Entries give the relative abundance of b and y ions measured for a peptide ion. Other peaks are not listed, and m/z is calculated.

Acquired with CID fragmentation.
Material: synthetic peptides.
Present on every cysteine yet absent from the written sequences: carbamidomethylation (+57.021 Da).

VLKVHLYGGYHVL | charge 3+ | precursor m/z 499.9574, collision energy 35
213.160(15) [b2] 231.170(8) [y2]
289.195(1) [b5++] 323.171(3) [y6++]
341.255(3) [b3] 345.737(14) [b6++]
368.229(4) [y3] 404.703(14) [y7++]
427.268(15) [b7++] 440.323(3) [b4]
455.779(7) [b8++] 461.245(15) [y8++]
484.290(7) [b9++] 529.775(11) [y9++]
531.293(3) [y4] 565.821(16) [b10++]
577.382(38) [b5] 579.309(26) [y10++]
588.314(7) [y5] 634.351(100) [b11++]
643.356(85) [y11++] 645.336(49) [y6]
683.885(16) [b12++] 690.466(11) [b6]
699.898(60) [y12++] 808.399(33) [y7]
921.483(4) [y8]

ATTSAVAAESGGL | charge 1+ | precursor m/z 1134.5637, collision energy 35
333.177(2) [y4] 432.209(1) [b5]
462.219(2) [y5] 531.277(9) [b6]
533.257(9) [y6] 602.314(22) [b7]
604.294(49) [y7] 673.352(32) [b8]
703.362(31) [y8] 774.399(15) [y9]
802.394(71) [b9] 861.431(13) [y10]
889.426(63) [b10] 946.448(43) [b11]
962.479(10) [y11] 1003.469(100) [b12]

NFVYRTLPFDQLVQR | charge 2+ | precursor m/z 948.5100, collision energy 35
303.178(1) [y2] 361.187(4) [b3]
402.246(1) [y3] 515.330(1) [y4]
608.838(2) [y10++] 627.319(3) [b10++]
643.389(82) [y5] 680.352(4) [b5]
686.888(2) [y11++] 691.349(1) [b11++]
747.891(2) [b12++] 758.416(3) [y6]
768.420(2) [y12++] 781.399(3) [b6]
817.954(2) [y13++] 891.489(1) [y14++]
894.483(14) [b7] 905.484(2) [y7]
1002.537(27) [y8] 1115.621(8) [y9]
1138.604(3) [b9] 1216.668(12) [y10]
1253.631(100) [b10] 1381.690(3) [b11]
1494.774(3) [b12] 1593.842(4) [b13]
1721.901(4) [b14]

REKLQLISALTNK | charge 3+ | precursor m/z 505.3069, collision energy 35
207.627(3) [b3++] 261.156(8) [y2]
264.169(4) [b4++] 286.151(9) [b2]
328.198(4) [b5++] 362.203(22) [y3]
373.724(4) [y7++] 384.740(22) [b6++]
414.246(13) [b3] 430.266(8) [y8++]
441.282(24) [b7++] 475.287(30) [y4]
484.798(14) [b8++] 494.295(21) [y9++]
520.317(16) [b9++] 527.330(12) [b4]
546.325(18) [y5] 550.837(3) [y10++]
576.859(8) [b10++] 614.885(16) [y11++]
627.382(14) [b11++] 633.357(100) [y6]
655.389(18) [b5] 679.406(4) [y12++]
684.404(43) [b12++] 746.441(36) [y7]
768.473(11) [b6] 859.525(20) [y8]
881.557(7) [b7] 1039.626(1) [b9]

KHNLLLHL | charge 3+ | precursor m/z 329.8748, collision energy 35
132.102(7) [y1] 190.606(2) [b3++]
191.626(1) [y3++] 247.148(17) [b4++]
248.168(8) [y4++] 266.161(3) [b2]
269.161(8) [y2] 303.690(19) [b5++]
304.710(6) [y5++] 361.732(5) [y6++]
380.204(5) [b3] 382.245(100) [y3]
428.761(42) [b7++] 430.261(6) [y7++]
493.288(3) [b4] 495.329(54) [y4]
608.413(2) [y5]

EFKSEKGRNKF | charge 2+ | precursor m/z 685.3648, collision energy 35
294.181(3) [y2] 408.224(1) [y3]
483.262(2) [y8++] 492.245(3) [b4]
538.778(16) [b9++] 547.309(19) [y9++]
564.325(3) [y4] 602.825(100) [b10++]
621.288(62) [b5] 749.383(22) [b6]
806.404(2) [b7] 878.484(6) [y7]
962.505(1) [b8] 965.516(20) [y8]
1076.548(3) [b9]

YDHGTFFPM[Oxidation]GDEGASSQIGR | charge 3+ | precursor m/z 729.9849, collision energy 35
232.140(5) [y2] 324.177(3) [y6++]
345.224(8) [y3] 452.728(1) [y9++]
473.178(10) [b4] 483.211(3) [b8++]
538.752(2) [y11++] 556.729(8) [b9++]
560.315(20) [y5] 574.226(2) [b5]
585.240(3) [b10++] 612.270(3) [y12++]
642.753(17) [b11++] 647.347(48) [y6]
660.796(100) [y13++] 707.274(34) [b12++]
718.384(26) [y7] 721.294(22) [b6]
771.304(29) [b14++] 775.406(36) [y8]
807.865(2) [y15++] 814.820(13) [b15++]
858.388(6) [y16++] 868.362(65) [b7]
886.899(3) [y17++] 904.448(13) [y9]
922.365(10) [b17++] 955.429(2) [y18++]
965.415(3) [b8] 978.907(17) [b18++]
1007.418(4) [b19++] 1019.475(3) [y10]
1076.497(10) [y11] 1112.451(4) [b9]
1169.472(1) [b10] 1223.532(2) [y12]
1284.499(2) [b11]

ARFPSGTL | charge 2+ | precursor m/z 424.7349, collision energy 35
132.102(18) [y1] 228.146(15) [b2]
233.150(10) [y2] 236.637(1) [b4++]
280.153(2) [b5++] 290.171(6) [y3]
308.664(2) [b6++] 359.188(70) [b7++]
375.214(18) [b3] 377.203(5) [y4]
389.216(7) [y7++] 472.267(8) [b4]
474.256(14) [y5] 559.299(14) [b5]
616.320(16) [b6] 621.324(24) [y6]
717.368(100) [b7]

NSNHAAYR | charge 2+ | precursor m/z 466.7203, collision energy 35
175.119(13) [y1] 202.082(21) [b2]
262.614(8) [b5++] 298.133(5) [b6++]
309.161(29) [y5++] 316.125(7) [b3]
338.182(26) [y2] 366.183(71) [y6++]
409.219(100) [y3] 453.184(29) [b4]
480.257(82) [y4] 524.221(23) [b5]
595.258(17) [b6] 617.315(80) [y5]
731.358(32) [y6] 758.322(13) [b7]
818.390(4) [y7]

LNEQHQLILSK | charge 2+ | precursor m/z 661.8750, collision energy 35
228.134(13) [b2] 234.145(30) [y2]
311.651(1) [b5++] 347.229(58) [y3]
357.177(14) [b3] 375.680(1) [b6++]
419.761(8) [y7++] 432.222(2) [b7++]
460.313(37) [y4] 483.790(5) [y8++]
485.235(8) [b4] 488.764(3) [b8++]
545.306(2) [b9++] 548.311(31) [y9++]
573.397(33) [y5] 588.822(14) [b10++]
605.333(90) [y10++] 622.294(29) [b5]
701.456(39) [y6] 750.353(30) [b6]
838.515(88) [y7] 863.437(46) [b7]
966.573(35) [y8] 976.521(100) [b8]
1089.605(69) [b9] 1095.616(30) [y9]
1176.637(21) [b10]